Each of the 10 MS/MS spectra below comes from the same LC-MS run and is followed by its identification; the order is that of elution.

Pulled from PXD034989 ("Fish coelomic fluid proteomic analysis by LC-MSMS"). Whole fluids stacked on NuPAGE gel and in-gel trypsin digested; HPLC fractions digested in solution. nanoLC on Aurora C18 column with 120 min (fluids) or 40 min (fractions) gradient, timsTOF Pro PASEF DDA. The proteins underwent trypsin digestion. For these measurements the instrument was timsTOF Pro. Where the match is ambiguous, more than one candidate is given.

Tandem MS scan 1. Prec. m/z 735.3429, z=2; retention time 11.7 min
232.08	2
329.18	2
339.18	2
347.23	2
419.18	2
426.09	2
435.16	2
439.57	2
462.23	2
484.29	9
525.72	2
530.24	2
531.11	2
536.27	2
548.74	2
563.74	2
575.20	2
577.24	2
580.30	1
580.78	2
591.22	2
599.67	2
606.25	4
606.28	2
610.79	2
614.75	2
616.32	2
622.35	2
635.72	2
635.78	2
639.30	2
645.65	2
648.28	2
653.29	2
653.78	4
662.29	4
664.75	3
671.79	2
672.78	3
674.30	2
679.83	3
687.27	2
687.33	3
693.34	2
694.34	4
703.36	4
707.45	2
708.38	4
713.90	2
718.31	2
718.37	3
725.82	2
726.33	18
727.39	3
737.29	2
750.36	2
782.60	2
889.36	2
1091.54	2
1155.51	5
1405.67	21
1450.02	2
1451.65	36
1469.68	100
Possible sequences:
  KWEEEM(ox)HHSLK 90%
Modifications: oxidation on M6
Molecular formula: C64H96N18O20S
Bond coverage: 4 of 10
Peak identities: {"347.23": "y3", "484.29": "y4", "653.29": "b10-H2O++", "653.78": "b10-NH3++", "662.29": "b10++", "726.33": "precursor-H2O++", "750.36": "y6-H2O", "1155.51": "y9", "1469.68": "precursor"}

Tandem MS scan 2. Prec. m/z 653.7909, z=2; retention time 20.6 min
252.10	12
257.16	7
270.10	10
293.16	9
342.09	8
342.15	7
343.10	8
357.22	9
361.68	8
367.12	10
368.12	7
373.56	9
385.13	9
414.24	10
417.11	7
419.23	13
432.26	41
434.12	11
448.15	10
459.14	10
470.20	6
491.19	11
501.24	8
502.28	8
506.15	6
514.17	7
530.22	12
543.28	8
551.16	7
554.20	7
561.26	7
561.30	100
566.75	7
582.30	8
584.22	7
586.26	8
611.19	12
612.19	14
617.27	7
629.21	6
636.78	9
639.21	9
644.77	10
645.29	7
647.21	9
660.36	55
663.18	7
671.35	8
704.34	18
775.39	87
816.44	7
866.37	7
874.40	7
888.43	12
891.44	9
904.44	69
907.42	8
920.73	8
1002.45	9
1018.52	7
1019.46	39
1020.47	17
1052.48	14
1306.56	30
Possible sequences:
  EGTDEDVEGTVR 99%
Modifications: none
Molecular formula: C51H83N15O25
Bond coverage: 6 of 11
Peak identities: {"257.16": "y2-NH3", "270.10": "b3-H2O", "357.22": "y3-H2O", "385.13": "b4-H2O", "414.24": "y4-H2O", "432.26": "y4", "514.17": "b5-H2O", "543.28": "y5-H2O", "561.30": "y5", "629.21": "b6-H2O", "644.77": "precursor-H2O++", "645.29": "precursor-NH3++", "647.21": "b6", "660.36": "y6", "775.39": "y7", "904.44": "y8", "1002.45": "y9-NH3", "1019.46": "y9"}

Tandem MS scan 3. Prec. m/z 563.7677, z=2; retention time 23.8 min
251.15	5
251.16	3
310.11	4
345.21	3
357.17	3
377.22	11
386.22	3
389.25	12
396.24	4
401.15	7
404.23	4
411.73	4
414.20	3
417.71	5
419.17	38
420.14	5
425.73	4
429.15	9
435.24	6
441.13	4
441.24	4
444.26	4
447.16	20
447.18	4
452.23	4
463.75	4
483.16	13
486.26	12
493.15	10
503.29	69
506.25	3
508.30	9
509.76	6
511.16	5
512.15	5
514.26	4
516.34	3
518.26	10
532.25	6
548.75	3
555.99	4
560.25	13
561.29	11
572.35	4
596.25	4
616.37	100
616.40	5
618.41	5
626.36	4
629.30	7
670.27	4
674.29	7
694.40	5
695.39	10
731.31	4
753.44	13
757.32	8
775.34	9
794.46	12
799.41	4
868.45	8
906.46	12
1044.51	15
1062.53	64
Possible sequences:
  (pyro)-QM(ox)DHLNTLR 99%
Modifications: cyclisation to pyroglutamate on the N-terminus and oxidation on M2
Molecular formula: C46H75N15O16S
Bond coverage: 5 of 8
Peak identities: {"377.22": "y6++", "389.25": "y3", "425.73": "y7-H2O++", "447.16": "b4-CH4SO", "483.16": "a4", "486.26": "y4-NH3", "493.15": "b4-H2O", "503.29": "y4", "511.16": "b4", "560.25": "b5-CH4SO", "616.37": "y5", "674.29": "b6-CH4SO", "753.44": "y6", "868.45": "y7"}

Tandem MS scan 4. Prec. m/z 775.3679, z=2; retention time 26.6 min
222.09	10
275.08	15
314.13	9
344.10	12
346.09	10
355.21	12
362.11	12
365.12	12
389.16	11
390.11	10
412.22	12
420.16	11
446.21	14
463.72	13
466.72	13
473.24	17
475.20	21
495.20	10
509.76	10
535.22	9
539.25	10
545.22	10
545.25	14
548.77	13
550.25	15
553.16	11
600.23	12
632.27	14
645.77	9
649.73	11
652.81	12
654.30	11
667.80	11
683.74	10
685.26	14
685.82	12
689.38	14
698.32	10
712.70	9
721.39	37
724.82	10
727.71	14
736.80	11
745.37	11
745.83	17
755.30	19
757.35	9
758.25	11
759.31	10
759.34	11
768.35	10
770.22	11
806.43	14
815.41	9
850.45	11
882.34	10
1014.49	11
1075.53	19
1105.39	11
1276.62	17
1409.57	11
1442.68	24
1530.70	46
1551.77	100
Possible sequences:
  LC(cam)NSPEQPNVYTK 90%
Modifications: carbamidomethylation on C2
Molecular formula: C66H104N18O23S
Bond coverage: 3 of 12
Peak identities: {"475.20": "b4", "721.39": "y6", "1075.53": "y9", "1276.62": "y11"}

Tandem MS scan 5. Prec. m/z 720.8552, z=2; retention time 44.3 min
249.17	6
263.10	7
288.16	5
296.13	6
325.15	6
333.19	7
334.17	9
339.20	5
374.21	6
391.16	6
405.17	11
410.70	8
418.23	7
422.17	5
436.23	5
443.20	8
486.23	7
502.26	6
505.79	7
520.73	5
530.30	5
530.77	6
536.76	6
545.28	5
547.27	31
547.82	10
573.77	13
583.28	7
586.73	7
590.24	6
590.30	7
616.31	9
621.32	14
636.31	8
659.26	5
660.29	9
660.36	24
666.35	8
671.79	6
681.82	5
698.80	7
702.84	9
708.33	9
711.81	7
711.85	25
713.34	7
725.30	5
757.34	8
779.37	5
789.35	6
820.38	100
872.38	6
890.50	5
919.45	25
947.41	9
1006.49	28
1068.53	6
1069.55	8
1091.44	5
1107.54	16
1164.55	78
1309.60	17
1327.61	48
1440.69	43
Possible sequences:
  IYGTSVC(cam)IEAEAK 99%
Modifications: carbamidomethylation on C7
Molecular formula: C62H101N15O22S
Bond coverage: 9 of 12
Peak identities: {"334.17": "b3", "410.70": "y7++", "418.23": "y4", "547.27": "y5", "573.77": "y11-H2O++", "621.32": "b6", "660.36": "y6", "711.85": "precursor-H2O++", "820.38": "y7", "919.45": "y8", "1006.49": "y9", "1107.54": "y10", "1164.55": "y11", "1309.60": "y12-H2O", "1327.61": "y12", "1440.69": "precursor"}

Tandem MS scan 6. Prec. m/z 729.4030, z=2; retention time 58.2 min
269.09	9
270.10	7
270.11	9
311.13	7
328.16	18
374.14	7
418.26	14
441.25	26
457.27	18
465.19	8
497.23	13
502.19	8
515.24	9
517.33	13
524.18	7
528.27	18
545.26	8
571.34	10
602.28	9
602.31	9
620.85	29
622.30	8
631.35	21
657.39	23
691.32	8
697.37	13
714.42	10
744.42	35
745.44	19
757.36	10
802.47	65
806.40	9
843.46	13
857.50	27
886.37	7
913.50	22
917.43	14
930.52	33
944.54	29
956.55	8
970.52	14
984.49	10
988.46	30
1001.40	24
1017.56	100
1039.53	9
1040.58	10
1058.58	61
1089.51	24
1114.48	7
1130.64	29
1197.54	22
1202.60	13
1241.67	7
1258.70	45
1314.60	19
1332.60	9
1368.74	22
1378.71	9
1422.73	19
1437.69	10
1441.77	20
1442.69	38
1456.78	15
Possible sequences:
  AQQLSQGLDVLTGK 99%
Modifications: none
Molecular formula: C62H108N18O22
Bond coverage: 8 of 13
Peak identities: {"311.13": "b3-NH3", "328.16": "b3", "418.26": "y4", "441.25": "b4", "517.33": "y5", "528.27": "b5", "620.85": "y12-H2O++", "745.44": "y7", "802.47": "y8", "913.50": "y9-NH3", "930.52": "y9", "1017.56": "y10", "1130.64": "y11", "1241.67": "y12-NH3", "1258.70": "y12", "1368.74": "y13-H2O"}
Further peaks fit a co-eluting peptide: ASEINSLSSLNPVK, 2+, precursor 729.89. Ions: b5 515.24, b6 602.28, y6 657.39, y7 744.42, y8 857.50, y9 944.54, y10 1058.58

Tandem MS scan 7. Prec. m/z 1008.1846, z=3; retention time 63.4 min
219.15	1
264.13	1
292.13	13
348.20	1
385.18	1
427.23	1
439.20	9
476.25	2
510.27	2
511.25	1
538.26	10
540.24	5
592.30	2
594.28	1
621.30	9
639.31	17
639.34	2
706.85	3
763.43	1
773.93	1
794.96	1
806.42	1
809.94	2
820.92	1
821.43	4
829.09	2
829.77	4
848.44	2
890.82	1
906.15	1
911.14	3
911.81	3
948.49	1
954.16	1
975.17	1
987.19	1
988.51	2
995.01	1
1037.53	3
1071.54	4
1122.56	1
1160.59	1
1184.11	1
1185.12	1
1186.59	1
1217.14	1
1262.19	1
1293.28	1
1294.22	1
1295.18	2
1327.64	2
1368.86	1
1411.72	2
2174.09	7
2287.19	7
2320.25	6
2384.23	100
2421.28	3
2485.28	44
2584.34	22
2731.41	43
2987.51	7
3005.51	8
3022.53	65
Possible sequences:
  YQFVTPLTSM(ox)VVTKPQEGDVEVADKPK 90%
Modifications: oxidation on M10
Molecular formula: C135H216N32O44S
Bond coverage: 10 of 26
Peak identities: {"264.13": "a2", "292.13": "b2", "439.20": "b3", "476.25": "internal QFVT", "510.27": "a4", "538.26": "b4", "621.30": "b5-H2O", "639.31": "b5", "806.42": "b14++", "820.92": "y15++", "911.14": "y25+++", "1037.53": "b9", "1184.11": "y22-NH3++", "1186.59": "y11", "1411.72": "y13", "2174.09": "y20", "2287.19": "y21", "2384.23": "y22", "2421.28": "y23-CH4SO", "2485.28": "y23", "2584.34": "y24", "2731.41": "y25", "3022.53": "precursor"}

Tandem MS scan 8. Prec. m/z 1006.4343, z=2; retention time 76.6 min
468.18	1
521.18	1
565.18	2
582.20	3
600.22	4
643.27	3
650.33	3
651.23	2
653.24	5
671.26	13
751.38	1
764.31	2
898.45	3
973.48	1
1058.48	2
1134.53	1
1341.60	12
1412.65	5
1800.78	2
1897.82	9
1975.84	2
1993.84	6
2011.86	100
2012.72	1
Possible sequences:
  NPDGSEAPWC(cam)FTSLSGMR 90%
Modifications: carbamidomethylation on C10
Molecular formula: C85H126N24O29S2
Bond coverage: 8 of 17
Peak identities: {"600.22": "b6", "643.27": "a7", "650.33": "y6", "671.26": "b7", "751.38": "y7", "898.45": "y8", "1058.48": "y9", "1341.60": "y11", "1412.65": "y12", "1800.78": "y16", "1897.82": "y17", "2011.86": "precursor"}

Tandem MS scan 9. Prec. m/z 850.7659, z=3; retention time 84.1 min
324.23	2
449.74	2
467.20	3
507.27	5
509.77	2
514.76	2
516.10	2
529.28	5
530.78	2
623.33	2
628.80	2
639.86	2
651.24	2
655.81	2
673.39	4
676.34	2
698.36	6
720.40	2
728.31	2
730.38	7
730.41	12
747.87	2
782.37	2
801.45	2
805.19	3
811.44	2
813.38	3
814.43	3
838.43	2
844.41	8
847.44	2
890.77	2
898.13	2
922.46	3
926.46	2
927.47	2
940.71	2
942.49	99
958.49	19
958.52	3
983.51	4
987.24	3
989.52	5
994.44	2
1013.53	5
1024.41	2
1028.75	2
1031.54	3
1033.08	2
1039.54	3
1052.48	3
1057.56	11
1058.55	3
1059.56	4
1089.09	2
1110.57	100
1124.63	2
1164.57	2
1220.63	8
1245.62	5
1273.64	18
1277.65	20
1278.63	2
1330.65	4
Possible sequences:
  LLTLC(cam)EVEVYGYPAPDGENVALK 90%
Modifications: carbamidomethylation on C5
Molecular formula: C115H180N26O37S
Bond coverage: 10 of 22
Peak identities: {"507.27": "y10++", "628.80": "y12-NH3++", "673.39": "y6", "730.38": "b6", "730.41": "y7", "811.44": "b7-H2O", "942.49": "y9", "958.49": "b8", "1013.53": "y10", "1039.54": "b9-H2O", "1057.56": "b9", "1110.57": "y11", "1220.63": "b10", "1273.64": "y12", "1277.65": "b11", "1330.65": "y13"}

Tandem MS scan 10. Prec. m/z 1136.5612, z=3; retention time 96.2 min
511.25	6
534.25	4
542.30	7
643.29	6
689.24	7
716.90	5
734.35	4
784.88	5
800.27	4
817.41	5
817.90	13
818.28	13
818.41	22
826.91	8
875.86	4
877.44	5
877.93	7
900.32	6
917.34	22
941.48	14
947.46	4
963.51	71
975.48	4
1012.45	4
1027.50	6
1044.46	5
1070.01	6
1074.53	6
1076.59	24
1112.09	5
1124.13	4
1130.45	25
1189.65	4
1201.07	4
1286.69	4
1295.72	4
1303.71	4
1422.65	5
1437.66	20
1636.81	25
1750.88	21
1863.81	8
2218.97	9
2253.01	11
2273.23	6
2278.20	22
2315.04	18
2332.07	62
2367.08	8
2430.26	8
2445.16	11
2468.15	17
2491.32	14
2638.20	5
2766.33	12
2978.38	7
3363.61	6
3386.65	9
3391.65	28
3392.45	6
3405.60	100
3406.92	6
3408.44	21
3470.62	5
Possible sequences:
  NDDDTQEVNVGGGTNSFLLQNLLPNTEYLVK 90%
Modifications: none
Molecular formula: C147H231N39O54
Bond coverage: 9 of 30
Peak identities: {"689.24": "b6", "800.27": "b7-H2O", "818.28": "b7", "900.32": "b8-NH3", "917.34": "b8", "963.51": "y8", "1076.59": "y9", "1130.45": "b10", "1286.69": "y11-NH3", "1303.71": "y11", "1863.81": "b18", "2218.97": "b21", "2278.20": "y21", "2315.04": "b22-NH3", "2332.07": "b22", "2445.16": "b23", "2491.32": "y23", "2638.20": "b25-H2O"}